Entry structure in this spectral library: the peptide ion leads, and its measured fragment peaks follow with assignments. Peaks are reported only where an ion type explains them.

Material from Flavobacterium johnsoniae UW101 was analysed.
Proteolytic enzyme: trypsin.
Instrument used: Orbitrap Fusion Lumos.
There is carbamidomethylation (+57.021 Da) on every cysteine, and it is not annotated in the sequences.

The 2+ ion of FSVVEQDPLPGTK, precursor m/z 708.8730
129.102	4	y1-H2O
147.112	4	y1
171.149	9	int. VV-CO
187.107	4	int. SV
199.144	6	int. VV
207.113	10	a2
217.097	13	b2-H2O
229.118	6	int. VE
235.108	17	b2
248.160	4	y2
256.129	4	int. PGT
305.182	4	y3
316.165	42	b3-H2O
334.176	14	b3
384.224	9	y4-H2O
402.235	100	y4
405.250	5	a4
433.245	3	b4
472.204	3	int. VEQD
612.371	59	y6
727.398	16	y7
837.446	5	y8-H2O
838.432	10	y8-NH3
855.455	13	y8
966.486	11	y9-H2O
984.498	41	y9
1083.566	39	y10
1182.633	8	y11
1269.672	3	y12
Certainty: almost certain, 99%

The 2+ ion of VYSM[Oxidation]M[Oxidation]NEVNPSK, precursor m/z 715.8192
129.102	9	y1-H2O
136.075	45	imm Y
147.113	19	y1
234.144	15	y2
235.144	74	a2
263.139	21	b2
331.198	100	y3
350.171	11	b3
391.128	12	int. M[Oxidation]NE
428.212	13	y4-NH3
445.241	18	y4
541.237	12	y9^2
544.310	16	y5
787.395	30	y7
870.429	20	y8-CH4SO
934.433	21	y8
1017.471	12	y9-CH4SO
1104.501	50	y10-CH4SO
1168.493	40	y10
Certainty: almost certain, 99%

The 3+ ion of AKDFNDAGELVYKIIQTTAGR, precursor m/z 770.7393
175.119	15	y1
200.138	36	b2
292.165	41	int. YK
315.167	19	b3
494.302	19	y9^2
505.273	26	y5
633.333	42	y6
746.414	100	y7
773.896	19	b14-H2O^2
810.455	17	y15^2
859.497	71	y8
948.400	23	b9
987.598	58	y9
1056.043	33	y19^2
1061.494	19	b10
1150.655	80	y10
1160.554	31	b11
1249.721	39	y11
1548.884	18	y14
Certainty: almost certain, 99%

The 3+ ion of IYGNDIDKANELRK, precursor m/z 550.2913
136.075	73	imm Y
249.159	61	a2
277.154	11	b2
287.098	20	int. GND
416.297	15	y3
429.760	9	y7^2
450.160	9	int. YGND
543.815	10	y9^2
601.329	11	y10^2
658.348	7	y11^2
658.850	7	y11^2 isotope
659.379	15	y5
677.855	7	y12-H2O^2
678.348	19	y12-NH3^2
686.860	100	y12^2
730.417	28	y6
759.386	7	y13-H2O^2
759.881	14	y13-NH3^2
768.391	83	y13^2
858.511	24	y7
973.537	42	y8
1086.621	8	y9
Certainty: almost certain, 99%

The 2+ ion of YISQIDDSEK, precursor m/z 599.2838
129.102	18	y1-H2O
130.086	6	y1-NH3
136.075	65	imm Y
147.112	9	y1
216.097	15	int. SQ
249.159	96	a2
277.154	11	b2
363.186	10	y3
478.213	11	y4
593.236	8	y5
706.325	17	y6
921.413	100	y8
1034.496	6	y9
Certainty: almost certain, 99%